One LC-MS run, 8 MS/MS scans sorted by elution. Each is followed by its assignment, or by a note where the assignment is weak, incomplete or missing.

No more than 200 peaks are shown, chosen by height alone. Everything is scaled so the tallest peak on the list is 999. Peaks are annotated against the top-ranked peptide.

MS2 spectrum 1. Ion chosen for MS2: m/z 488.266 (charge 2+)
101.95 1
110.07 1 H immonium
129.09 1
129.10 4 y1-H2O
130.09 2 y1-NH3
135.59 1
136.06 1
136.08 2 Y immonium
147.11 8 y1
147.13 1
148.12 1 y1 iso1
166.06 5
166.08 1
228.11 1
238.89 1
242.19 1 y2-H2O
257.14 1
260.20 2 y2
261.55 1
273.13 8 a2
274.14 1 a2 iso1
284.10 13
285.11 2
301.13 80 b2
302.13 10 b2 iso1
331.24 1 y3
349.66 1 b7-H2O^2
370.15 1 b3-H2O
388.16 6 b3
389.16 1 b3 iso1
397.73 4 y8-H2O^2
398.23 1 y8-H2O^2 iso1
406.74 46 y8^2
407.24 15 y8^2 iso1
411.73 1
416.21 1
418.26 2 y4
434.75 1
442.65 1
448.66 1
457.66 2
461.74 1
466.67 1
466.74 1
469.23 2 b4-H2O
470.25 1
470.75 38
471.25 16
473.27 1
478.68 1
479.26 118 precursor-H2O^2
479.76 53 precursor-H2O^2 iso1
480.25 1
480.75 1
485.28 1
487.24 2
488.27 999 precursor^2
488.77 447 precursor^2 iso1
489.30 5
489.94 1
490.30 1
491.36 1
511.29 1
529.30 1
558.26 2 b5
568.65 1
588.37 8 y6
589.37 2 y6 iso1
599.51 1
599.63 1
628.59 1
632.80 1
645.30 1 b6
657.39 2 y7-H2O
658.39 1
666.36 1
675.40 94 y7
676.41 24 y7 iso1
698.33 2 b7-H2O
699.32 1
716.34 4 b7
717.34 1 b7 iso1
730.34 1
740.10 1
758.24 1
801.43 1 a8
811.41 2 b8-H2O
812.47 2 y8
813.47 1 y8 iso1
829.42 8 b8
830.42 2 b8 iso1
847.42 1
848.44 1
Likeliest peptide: YHSVASALK (confident)
Calculated mass: 974.5185 Da
Matched intensity: 95%

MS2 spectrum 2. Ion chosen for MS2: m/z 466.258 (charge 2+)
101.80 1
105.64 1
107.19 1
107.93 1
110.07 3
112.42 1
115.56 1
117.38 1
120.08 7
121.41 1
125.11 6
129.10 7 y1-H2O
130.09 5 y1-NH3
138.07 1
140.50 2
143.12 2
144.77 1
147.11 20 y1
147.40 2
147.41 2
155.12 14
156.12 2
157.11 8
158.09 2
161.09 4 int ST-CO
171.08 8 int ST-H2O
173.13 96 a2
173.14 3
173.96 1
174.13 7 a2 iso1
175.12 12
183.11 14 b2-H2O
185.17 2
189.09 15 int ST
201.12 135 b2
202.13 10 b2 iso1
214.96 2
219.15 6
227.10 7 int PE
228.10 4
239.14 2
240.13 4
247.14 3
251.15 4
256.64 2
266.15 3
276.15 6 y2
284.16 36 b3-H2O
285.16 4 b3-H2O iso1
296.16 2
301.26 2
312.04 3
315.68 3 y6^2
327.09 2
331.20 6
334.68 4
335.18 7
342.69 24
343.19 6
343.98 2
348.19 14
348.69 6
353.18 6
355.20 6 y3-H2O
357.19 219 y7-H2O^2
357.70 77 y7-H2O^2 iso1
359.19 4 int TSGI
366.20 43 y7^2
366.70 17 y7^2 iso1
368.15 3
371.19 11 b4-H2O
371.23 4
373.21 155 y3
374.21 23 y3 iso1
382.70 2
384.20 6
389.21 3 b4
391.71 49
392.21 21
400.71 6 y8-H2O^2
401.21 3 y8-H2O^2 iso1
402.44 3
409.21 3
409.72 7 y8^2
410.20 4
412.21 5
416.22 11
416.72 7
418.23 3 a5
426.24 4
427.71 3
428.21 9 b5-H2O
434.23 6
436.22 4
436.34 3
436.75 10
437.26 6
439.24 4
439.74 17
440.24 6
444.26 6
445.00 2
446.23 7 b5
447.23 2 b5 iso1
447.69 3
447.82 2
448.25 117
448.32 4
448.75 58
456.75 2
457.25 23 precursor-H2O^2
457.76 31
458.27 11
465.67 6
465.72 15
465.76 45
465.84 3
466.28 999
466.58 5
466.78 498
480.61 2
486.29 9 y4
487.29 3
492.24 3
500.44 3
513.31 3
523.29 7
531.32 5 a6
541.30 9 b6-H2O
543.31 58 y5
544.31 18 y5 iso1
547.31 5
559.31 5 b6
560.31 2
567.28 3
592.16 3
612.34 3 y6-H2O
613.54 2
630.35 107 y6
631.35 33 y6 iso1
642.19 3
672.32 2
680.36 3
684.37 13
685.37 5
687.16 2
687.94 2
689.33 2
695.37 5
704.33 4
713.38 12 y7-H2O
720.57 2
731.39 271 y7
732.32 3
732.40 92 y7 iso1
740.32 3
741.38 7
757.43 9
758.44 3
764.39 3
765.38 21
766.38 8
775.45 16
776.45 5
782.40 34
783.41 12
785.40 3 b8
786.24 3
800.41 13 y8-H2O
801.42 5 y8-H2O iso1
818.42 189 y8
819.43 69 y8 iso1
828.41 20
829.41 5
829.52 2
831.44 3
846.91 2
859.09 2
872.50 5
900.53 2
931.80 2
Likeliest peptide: LSTSGIPEK (confident)
Calculated mass: 930.5022 Da
Matched intensity: 44%

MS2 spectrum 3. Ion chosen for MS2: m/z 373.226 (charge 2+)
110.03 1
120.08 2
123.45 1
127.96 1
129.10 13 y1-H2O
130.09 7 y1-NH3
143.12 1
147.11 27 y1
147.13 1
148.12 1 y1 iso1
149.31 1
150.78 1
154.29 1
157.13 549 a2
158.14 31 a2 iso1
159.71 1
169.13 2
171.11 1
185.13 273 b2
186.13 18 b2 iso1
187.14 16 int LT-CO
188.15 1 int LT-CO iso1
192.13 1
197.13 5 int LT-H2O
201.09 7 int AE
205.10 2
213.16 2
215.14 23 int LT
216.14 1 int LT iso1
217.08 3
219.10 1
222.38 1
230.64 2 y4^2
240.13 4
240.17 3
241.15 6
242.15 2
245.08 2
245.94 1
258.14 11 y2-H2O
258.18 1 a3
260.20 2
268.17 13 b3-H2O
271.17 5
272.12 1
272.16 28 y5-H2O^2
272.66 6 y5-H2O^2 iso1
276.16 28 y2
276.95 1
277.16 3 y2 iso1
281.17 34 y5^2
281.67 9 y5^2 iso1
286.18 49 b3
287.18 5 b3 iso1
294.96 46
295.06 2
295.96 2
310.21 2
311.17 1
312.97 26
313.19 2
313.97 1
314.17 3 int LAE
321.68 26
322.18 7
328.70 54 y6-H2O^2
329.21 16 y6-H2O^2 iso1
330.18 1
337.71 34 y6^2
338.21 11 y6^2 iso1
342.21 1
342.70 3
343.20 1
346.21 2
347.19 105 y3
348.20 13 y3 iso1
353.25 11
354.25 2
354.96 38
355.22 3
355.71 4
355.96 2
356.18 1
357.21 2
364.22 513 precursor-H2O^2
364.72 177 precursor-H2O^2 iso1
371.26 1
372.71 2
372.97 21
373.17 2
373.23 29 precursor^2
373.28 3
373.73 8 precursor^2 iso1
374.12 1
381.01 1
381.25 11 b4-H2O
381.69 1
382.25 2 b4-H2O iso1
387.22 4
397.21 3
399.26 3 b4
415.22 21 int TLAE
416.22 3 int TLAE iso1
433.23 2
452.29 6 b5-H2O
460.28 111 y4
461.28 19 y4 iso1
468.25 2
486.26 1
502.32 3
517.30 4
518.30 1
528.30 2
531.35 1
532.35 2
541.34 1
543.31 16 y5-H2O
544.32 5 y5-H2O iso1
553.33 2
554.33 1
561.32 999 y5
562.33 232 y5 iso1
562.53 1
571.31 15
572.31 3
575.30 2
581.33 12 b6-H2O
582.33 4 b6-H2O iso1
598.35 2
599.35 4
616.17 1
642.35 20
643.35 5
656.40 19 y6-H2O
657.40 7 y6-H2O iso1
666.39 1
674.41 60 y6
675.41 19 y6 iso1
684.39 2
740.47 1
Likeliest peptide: ALTLAEK (confident)
Calculated mass: 744.4382 Da
Matched intensity: 91%

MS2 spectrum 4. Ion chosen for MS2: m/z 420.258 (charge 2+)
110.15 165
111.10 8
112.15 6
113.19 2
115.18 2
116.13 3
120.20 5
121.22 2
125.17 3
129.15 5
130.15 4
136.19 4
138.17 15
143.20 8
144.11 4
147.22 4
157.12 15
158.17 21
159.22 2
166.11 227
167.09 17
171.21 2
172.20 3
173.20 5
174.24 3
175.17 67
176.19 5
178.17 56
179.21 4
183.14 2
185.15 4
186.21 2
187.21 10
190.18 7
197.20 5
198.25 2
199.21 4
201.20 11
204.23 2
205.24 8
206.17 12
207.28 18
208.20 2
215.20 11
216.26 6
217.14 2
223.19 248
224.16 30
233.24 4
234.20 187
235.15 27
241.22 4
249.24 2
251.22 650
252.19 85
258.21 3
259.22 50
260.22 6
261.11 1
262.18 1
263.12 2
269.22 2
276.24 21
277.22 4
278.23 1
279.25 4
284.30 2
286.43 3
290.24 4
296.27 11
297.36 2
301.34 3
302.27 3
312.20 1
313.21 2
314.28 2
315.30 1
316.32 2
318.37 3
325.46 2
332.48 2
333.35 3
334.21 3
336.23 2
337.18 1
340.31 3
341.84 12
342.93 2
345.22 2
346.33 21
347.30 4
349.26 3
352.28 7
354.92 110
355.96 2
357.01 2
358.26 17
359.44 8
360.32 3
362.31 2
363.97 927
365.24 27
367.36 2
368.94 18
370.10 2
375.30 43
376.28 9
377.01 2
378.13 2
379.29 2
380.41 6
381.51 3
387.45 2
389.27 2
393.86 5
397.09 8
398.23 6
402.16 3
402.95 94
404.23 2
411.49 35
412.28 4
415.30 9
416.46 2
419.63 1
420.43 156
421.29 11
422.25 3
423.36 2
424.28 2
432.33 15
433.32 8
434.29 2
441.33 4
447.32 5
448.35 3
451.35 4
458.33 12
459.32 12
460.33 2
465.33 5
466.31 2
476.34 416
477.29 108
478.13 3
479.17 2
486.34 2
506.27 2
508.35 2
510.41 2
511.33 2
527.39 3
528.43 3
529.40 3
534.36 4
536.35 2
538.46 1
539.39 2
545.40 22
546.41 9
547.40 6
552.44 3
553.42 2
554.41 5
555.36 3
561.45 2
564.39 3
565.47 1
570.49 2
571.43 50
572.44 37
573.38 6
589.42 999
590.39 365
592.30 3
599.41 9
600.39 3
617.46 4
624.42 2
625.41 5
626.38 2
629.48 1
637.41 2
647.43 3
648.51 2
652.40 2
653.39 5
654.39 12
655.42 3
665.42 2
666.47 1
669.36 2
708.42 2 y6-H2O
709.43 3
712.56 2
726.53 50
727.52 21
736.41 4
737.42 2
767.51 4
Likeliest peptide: LHLTVTR (tentative)

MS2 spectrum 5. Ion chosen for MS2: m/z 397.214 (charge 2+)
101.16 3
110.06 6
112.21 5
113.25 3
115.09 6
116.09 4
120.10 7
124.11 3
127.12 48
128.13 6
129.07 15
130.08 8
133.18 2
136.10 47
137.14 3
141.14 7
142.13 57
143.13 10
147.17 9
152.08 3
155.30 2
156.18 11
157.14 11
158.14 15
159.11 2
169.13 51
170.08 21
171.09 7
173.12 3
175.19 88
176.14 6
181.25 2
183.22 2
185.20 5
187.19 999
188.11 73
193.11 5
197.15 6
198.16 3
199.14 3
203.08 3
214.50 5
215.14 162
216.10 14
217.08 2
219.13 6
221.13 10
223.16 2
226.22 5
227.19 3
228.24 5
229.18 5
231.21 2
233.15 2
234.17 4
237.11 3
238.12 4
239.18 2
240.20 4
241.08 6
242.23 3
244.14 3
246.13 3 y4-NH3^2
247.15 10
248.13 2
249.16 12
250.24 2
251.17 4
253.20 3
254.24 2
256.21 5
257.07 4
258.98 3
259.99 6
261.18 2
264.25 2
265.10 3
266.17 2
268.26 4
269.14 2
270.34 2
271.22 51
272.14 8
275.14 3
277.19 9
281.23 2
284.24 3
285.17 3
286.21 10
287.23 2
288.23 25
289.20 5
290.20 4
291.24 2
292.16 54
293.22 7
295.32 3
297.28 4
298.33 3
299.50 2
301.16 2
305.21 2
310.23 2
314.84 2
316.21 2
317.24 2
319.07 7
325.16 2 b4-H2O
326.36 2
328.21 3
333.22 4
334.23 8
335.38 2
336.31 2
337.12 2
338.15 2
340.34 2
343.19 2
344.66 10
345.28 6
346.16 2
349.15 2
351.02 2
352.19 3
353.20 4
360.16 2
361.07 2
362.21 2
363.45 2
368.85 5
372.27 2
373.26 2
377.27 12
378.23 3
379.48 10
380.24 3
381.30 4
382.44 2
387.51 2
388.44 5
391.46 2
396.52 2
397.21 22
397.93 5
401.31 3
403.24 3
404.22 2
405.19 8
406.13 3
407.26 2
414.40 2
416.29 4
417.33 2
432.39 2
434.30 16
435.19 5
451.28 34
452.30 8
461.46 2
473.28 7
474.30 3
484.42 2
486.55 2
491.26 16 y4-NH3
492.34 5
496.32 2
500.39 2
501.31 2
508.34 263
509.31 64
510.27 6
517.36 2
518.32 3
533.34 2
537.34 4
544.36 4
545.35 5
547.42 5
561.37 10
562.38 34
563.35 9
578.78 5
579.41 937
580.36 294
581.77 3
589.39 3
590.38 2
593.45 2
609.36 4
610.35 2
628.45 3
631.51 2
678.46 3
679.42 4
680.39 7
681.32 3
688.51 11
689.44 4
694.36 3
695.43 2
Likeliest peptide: DVAGYLR (tentative)

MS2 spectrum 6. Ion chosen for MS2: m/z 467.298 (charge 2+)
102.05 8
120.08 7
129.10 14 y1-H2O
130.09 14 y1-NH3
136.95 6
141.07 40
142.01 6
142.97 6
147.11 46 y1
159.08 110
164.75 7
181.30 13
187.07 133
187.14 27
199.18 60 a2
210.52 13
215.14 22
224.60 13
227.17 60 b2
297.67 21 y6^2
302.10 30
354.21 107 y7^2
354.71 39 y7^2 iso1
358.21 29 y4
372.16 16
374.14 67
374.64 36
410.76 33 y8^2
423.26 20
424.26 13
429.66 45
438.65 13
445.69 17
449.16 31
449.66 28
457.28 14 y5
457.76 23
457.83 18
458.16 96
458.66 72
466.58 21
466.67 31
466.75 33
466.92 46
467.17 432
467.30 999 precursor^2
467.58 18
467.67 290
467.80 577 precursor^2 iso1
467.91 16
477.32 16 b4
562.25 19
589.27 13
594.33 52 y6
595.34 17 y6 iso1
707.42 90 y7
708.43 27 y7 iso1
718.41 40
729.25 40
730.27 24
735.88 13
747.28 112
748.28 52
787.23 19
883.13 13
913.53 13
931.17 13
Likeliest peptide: IIIHVPGGK (confident)
Calculated mass: 932.5807 Da
Matched intensity: 50%

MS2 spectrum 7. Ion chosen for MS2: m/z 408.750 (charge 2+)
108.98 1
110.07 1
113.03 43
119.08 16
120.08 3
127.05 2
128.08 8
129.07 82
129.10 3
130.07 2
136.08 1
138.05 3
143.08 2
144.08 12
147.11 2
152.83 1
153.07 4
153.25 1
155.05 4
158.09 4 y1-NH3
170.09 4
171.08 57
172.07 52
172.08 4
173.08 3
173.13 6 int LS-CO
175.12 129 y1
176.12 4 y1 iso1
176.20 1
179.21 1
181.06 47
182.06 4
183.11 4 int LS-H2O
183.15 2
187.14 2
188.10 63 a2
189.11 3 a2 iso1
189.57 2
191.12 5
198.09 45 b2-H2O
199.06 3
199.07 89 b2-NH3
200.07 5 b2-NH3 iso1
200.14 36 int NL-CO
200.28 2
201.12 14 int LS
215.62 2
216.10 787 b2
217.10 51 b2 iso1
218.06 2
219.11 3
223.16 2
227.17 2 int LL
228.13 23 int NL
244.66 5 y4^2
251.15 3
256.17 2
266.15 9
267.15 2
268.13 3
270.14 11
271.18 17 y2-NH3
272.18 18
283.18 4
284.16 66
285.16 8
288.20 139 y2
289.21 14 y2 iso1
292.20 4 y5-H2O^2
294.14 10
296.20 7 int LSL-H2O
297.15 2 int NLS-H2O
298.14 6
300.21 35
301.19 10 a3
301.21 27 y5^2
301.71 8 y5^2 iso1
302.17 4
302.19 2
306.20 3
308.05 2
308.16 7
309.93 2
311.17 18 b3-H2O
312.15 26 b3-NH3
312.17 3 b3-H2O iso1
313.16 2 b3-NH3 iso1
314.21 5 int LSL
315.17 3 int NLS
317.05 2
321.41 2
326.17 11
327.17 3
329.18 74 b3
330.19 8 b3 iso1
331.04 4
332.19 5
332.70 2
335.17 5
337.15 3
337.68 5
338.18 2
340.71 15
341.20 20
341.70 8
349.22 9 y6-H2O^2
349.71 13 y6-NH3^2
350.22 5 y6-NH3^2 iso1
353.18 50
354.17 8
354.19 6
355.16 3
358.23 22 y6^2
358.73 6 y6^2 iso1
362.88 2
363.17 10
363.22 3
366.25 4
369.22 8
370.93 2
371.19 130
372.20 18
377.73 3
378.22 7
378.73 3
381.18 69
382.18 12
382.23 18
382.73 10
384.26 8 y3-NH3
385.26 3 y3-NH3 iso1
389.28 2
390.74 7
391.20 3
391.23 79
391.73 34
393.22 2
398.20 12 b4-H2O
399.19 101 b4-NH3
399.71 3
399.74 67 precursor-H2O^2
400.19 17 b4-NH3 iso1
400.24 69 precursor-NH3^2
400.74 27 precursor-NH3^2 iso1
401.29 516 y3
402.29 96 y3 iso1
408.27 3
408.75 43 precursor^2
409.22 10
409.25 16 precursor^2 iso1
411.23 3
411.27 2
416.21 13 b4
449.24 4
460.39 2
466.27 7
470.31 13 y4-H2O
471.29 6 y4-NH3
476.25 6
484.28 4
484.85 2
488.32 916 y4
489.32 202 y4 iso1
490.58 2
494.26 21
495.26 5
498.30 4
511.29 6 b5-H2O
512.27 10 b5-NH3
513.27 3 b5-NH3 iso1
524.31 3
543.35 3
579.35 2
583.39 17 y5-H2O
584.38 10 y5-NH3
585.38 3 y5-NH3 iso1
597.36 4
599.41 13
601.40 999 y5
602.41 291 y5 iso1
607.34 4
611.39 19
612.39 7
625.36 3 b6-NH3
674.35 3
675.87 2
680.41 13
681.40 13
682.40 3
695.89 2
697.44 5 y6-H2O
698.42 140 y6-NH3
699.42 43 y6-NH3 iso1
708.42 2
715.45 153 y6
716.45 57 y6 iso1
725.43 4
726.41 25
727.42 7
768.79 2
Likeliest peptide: TNLSLLR (confident)
Calculated mass: 815.4865 Da
Matched intensity: 80%

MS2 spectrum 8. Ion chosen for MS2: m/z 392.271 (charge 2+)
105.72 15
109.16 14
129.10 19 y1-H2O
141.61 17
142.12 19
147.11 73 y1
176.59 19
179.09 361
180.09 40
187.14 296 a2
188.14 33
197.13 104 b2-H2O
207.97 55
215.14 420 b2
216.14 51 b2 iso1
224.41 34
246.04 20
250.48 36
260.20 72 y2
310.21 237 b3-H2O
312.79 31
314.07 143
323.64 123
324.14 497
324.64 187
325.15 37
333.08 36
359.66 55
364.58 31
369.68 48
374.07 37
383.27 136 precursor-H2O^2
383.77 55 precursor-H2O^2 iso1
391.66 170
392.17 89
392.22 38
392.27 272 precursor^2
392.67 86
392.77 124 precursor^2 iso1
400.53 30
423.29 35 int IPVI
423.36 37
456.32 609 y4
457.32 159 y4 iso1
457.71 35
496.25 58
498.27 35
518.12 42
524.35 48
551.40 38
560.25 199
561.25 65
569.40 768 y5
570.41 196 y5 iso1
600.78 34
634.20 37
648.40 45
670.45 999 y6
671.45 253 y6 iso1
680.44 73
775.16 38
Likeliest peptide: ITIPVIK (confident)
Calculated mass: 782.5266 Da
Matched intensity: 61%

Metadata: Recorded for this sample: run type: standard. The fragmentation method was HCD. Material: synthetic peptides.